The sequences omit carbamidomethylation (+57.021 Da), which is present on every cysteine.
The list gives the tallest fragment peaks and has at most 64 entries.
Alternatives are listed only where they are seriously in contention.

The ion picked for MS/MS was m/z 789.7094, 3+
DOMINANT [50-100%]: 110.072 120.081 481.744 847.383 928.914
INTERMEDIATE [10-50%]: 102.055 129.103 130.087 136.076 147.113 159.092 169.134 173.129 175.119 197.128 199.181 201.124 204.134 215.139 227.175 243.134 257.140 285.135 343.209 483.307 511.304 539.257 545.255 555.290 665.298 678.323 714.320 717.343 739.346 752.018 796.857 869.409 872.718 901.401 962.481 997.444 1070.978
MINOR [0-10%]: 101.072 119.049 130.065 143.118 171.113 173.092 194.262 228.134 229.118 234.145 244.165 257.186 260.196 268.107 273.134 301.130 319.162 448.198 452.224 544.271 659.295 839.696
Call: ILFHYTDWVDDQRPENYR
Conf.: 0.99
Other candidates: none close
Modified residues: none; Theoretical neutral mass: 2366.1080 Da; Precursor error: -0.7 ppm; Bond coverage: 12 of 17; Source protein: Cholinesterase (BCHE, P06276); Position in protein: 397-414; Species: Homo sapiens; Residues whose order the peaks leave open: W8-D10, Q12-R13, P14-E15, N16-Y17
Fragment assignments:
imm Q 101.072
imm E 102.055
imm H 110.072
imm F 120.081
imm Y 136.076
imm W 159.092
y1 175.119
a2 199.181
b2 227.175
int(FH-CO) 257.140
int(HY-CO) 273.134
int(FH) 285.135
int(HY) 301.130
int(FHY) 448.198
y3 452.224
y7++ 481.744
a4 483.307
b4 511.304
y8++ 539.257
y15+++ 665.298
y5 678.323
y16+++ 714.320
y11++ 739.346
y17+++ 752.018
y12++ 796.857
y13++ 847.383
y14++ 928.914
y7 962.481
y15++ 997.444
y16++ 1070.978

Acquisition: Sampled organism(s): Homo sapiens. Conditions of this sample: material: blood plasma. The data were collected using HCD fragmentation.